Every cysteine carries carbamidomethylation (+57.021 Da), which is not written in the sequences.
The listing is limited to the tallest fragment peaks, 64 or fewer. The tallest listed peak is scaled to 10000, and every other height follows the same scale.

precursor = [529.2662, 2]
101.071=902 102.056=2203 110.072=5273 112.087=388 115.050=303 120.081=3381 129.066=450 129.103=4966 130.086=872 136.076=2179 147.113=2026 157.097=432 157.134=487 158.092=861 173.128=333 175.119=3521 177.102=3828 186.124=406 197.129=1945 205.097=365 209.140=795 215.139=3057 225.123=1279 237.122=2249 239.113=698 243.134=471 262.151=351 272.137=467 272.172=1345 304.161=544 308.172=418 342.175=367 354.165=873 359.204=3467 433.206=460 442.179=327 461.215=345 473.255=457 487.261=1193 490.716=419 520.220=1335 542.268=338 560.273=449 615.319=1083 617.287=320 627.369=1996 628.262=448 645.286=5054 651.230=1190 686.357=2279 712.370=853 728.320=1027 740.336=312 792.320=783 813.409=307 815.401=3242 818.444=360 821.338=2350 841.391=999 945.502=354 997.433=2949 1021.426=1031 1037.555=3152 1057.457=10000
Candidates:
1. ELEAQQPSR, near certain, 99%
Elemental formula: C43H72N14O17
Bonds covered: 7 of 8
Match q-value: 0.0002
Species: Trypanosoma brucei
Peak labels:
175.119: y1
262.151: y2
359.204: y3
487.261: y4
615.319: y5
686.357: y6
815.401: y7
243.134: b2
158.092: y1-NH3
342.175: y3-NH3
225.123: b2-H2O
354.165: b3-H2O
102.056: a1
215.139: a2
101.071: immonium Q
112.087: immonium R-NH3

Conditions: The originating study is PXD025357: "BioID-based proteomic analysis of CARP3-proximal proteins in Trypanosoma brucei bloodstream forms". Sample from Trypanosoma brucei. Conditions of this sample: material: cells; time: bloodstream form. Digestion protease: trypsin. Tandem mass spectra were obtained on Q Exactive. Fragment m/z values are singly charged equivalents where a charge could be assigned, and as recorded otherwise.